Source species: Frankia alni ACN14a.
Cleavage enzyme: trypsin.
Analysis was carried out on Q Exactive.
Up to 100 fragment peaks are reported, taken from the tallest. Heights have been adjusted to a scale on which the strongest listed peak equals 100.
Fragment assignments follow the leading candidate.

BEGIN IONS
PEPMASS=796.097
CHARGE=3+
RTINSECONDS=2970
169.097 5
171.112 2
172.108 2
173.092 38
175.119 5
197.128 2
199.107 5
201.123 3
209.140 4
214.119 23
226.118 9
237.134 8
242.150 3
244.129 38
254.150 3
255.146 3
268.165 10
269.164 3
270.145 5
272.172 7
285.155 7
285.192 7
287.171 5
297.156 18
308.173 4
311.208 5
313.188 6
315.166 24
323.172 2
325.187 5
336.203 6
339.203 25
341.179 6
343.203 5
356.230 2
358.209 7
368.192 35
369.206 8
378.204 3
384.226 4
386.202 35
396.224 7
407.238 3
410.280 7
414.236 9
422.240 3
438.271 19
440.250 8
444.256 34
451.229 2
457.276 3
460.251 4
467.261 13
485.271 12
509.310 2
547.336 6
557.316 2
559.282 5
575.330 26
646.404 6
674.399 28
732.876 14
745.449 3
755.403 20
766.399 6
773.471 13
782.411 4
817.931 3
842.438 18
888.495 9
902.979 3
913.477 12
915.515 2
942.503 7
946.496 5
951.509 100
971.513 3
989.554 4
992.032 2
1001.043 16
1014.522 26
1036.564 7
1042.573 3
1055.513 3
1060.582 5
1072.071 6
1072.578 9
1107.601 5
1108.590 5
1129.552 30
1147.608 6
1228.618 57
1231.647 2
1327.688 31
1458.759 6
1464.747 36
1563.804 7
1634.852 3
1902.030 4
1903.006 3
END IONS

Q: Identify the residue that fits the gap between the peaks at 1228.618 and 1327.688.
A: The interval measures 99.070 and matches valine (V), residue mass 99.068.

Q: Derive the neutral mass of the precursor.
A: That works out to 2385.269 Da: (m/z − 1.00728) × 3.

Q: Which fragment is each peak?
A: 951.509 y19 2+; 1228.618 y12; 173.092 b2; 244.129 b3; 1464.747 y14; 386.202 b5; 368.192 b5-H2O; 444.256 y4; 1327.688 y13; 1129.552 y11; 575.330 internal-PGLAVH; 1014.522 y10; 339.203 internal-AAVP; 315.166 b4; 214.119 y4-NH3 2+; 755.403 y7; 438.271 internal-PGLAV; 842.438 y8; 297.156 b4-H2O; 1001.043 y20 2+; 732.876 y14 2+; 467.261 b6-H2O; 485.271 b6; 913.477 y9; 268.165 internal-AVP; 226.118 b3-H2O; 1072.578 y22 2+ 13C; 237.134 internal-VH; 369.206 y7-H2O 2+; 285.155 internal-AAAA; 358.209 a5; 942.503 y19-H2O 2+; 1036.564 y21 2+; 1563.804 y15; 272.172 y2; 1072.071 y22 2+; 313.188 internal-AAAV; 336.203 internal-VHV; 175.119 y1; 1107.601 y23 2+; 270.145 internal-TAP; 169.097 internal-AP; 559.282 y5; 325.187 internal-AVPG; 287.171 a4; 1902.030 y19; 209.140 internal-VH-CO; 308.173 internal-AVH; 782.411 y15 2+; 457.276 a6; 902.979 y18 2+; 255.146 y2-NH3; 242.150 internal-AAV; 378.204 y7 2+; 407.238 internal-AVHV; 1634.852 y16; 254.150 internal-VPG; 817.931 y16 2+; 172.108 y3 2+; 451.229 internal-HVVD; 197.128 internal-VP; 171.112 internal-AV; 992.032 y20-H2O 2+

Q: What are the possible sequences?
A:
  TAAAAVPGLAVHVVDTASPVDTAPR: 99%

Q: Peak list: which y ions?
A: y1, y2, y3, y4, y5, y7, y8, y9, y10, y11, y12, y13, y14, y15, y16, y18, y19, y20, y21, y22 and y23.

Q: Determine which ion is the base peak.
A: You are looking at y19 2+ at m/z 951.509, which corresponds to the last 19 residues (PGLAVHVVDTASPVDTAPR), charge 2+.

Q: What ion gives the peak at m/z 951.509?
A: The identity of the m/z 951.509 peak is y19 2+: the last 19 residues (PGLAVHVVDTASPVDTAPR), charge 2+.